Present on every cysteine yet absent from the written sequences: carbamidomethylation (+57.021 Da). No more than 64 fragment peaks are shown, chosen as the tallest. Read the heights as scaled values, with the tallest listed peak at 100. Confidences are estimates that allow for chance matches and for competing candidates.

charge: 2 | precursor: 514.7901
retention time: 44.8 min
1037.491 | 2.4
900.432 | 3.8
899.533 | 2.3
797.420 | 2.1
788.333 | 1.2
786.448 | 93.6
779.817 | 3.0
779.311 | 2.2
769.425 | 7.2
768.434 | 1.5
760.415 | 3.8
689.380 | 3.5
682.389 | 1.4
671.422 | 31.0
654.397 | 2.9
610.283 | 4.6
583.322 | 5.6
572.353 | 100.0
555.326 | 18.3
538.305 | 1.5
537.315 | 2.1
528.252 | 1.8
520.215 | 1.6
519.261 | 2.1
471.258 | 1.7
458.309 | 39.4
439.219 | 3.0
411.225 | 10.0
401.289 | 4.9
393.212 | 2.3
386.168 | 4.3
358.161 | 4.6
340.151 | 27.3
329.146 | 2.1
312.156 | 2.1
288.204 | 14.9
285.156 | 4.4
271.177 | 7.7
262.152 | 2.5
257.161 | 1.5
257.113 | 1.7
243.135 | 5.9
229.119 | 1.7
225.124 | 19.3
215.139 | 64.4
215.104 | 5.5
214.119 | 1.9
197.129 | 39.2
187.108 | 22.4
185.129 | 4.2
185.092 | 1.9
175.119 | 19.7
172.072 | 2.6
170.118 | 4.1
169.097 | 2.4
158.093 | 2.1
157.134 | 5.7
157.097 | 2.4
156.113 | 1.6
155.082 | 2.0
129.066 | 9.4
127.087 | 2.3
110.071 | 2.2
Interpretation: EIDVNGILR 99%
Mods: none; Error: -0.5 ppm; Organism: Homo sapiens; Precursor neutral mass: 1027.566 Da; Order not shown by the fragments: none
Peaks accounted for: y1-NH3 = 158.093, int. NG = 172.072, y1 = 175.119, int. DV-CO = 187.108, int. VN = 214.119, int. DV = 215.104, a2 = 215.139, b2-H2O = 225.124, int. ID = 229.119, b2 = 243.135, y2-NH3 = 271.177, int. NGI = 285.156, y2 = 288.204, int. DVN = 329.146, b3-H2O = 340.151, b3 = 358.161, int. DVNG = 386.168, y3 = 401.289, b4-H2O = 439.219, y4 = 458.309, y5-NH3 = 555.326, y5 = 572.353, b6-H2O = 610.283, y6-NH3 = 654.397, y6 = 671.422, y7-H2O = 768.434, y7-NH3 = 769.425, y7 = 786.448, y8 = 899.533

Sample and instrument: The sample was prepared from Homo sapiens. Tandem mass spectra were obtained by HCD.